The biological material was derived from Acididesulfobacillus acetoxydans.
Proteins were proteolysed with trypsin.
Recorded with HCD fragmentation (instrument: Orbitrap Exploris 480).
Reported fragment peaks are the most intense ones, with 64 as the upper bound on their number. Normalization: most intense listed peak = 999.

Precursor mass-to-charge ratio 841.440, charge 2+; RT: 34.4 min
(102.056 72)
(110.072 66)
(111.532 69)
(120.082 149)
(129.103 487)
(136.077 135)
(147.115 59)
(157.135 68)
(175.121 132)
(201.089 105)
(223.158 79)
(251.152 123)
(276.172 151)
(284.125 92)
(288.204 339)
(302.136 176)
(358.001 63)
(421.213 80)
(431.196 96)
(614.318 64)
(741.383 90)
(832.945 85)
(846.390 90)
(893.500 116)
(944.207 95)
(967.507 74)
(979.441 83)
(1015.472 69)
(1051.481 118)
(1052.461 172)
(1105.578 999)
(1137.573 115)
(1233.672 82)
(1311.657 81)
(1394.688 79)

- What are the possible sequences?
  1. AETFKPDLVFMDIR: 0.99

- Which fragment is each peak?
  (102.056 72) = imm E
(110.072 66) = ?
(111.532 69) = ?
(120.082 149) = imm F
(129.103 487) = ?
(136.077 135) = ?
(147.115 59) = ?
(157.135 68) = ?
(175.121 132) = y1
(201.089 105) = b2
(223.158 79) = ?
(251.152 123) = ?
(276.172 151) = int. FK
(284.125 92) = b3-H2O
(288.204 339) = y2
(302.136 176) = b3
(358.001 63) = ?
(421.213 80) = ?
(431.196 96) = b4-H2O
(614.318 64) = ?
(741.383 90) = ?
(832.945 85) = ?
(846.390 90) = ?
(893.500 116) = y7
(944.207 95) = ?
(967.507 74) = ?
(979.441 83) = ?
(1015.472 69) = ?
(1051.481 118) = ?
(1052.461 172) = ?
(1105.578 999) = y9
(1137.573 115) = ?
(1233.672 82) = y10
(1311.657 81) = ?
(1394.688 79) = b12

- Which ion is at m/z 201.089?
  m/z 201.089 = b2; the first 2 residues (AE), charge 1+.

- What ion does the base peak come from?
  m/z 1105.578 corresponds to y9, i.e. the last 9 residues (PDLVFMDIR), charge 1+.

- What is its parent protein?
  Stage 0 sporulation protein A homolog (DEACI_0415, A0A8S0W6N8), residues 68 to 81.

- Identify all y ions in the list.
  y1, y2, y7, y9 and y10.